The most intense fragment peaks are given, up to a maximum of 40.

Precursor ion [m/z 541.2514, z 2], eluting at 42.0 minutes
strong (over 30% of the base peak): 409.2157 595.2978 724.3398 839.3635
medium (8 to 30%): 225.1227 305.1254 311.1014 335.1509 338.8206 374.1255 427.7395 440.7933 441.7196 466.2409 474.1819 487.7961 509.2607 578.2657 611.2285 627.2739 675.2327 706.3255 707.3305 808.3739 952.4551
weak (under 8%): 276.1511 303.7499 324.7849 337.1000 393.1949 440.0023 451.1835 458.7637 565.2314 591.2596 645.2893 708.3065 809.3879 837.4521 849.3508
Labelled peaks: b2-H2O at 225.12 | y3 at 409.22 | y4-NH3 at 578.27 | y4 at 595.30 | y5-H2O at 706.33 | y5 at 724.34 | y6 at 839.36 | y7 at 952.46
Leading candidate: ELDEWYAR (confidence 99%)
Mods: none; Elemental formula: C49H68N12O16; Explained intensity: 56%; Bond coverage: 5 of 7; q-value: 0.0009; Order not fixed by the main ion series: Y6-R8

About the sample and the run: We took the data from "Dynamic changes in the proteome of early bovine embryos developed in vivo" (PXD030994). The sample was sourced from Bos taurus. Sample conditions: strain: Holstein (donor dams); material: pooled embryos; setting: developed in vivo; time: 8-12 cell stage. Protein cleavage by trypsin. Note that the instrument was timsTOF Pro.